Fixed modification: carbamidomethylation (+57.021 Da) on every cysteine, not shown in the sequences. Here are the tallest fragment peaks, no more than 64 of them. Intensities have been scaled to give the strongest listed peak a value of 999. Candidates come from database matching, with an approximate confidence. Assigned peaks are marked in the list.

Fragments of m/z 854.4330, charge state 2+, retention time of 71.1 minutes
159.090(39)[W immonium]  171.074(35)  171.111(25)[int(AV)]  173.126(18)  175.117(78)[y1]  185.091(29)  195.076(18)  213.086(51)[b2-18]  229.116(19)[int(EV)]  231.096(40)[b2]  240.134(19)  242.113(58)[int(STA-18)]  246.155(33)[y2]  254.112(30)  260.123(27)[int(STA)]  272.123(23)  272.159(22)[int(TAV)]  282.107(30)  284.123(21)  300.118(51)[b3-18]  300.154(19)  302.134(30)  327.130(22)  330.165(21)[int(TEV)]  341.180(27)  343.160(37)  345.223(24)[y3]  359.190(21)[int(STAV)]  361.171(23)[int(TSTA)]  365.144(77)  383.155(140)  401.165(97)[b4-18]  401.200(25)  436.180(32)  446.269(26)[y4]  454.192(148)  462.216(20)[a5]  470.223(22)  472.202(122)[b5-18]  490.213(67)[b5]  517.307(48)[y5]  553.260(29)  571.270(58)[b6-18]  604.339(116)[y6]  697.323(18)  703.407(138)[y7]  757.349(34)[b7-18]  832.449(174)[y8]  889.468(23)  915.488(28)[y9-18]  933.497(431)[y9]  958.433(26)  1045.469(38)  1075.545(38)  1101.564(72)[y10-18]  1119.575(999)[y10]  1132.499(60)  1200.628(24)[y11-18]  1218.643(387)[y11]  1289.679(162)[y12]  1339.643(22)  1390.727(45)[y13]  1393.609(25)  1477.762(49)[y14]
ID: ETSTAVWTEVSATVAR (very high)
Modifications: none; Error: +2.3 ppm; Matched intensity: 77%; Bond coverage: 14 of 15; Protein: Titin (TTN, Q8WZ42); Organism: Homo sapiens; Neutral mass: 1706.851 Da

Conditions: The biological material was derived from Homo sapiens. Experimental condition: clinical group: histologically normal; time: adult; material: heart; extract: SDS-PAGE gel protein fractionation; method: gel fractionation, LTQ Orbitrap Elite; fraction: 03. Proteins were digested with trypsin. How were the ions fragmented? By HCD.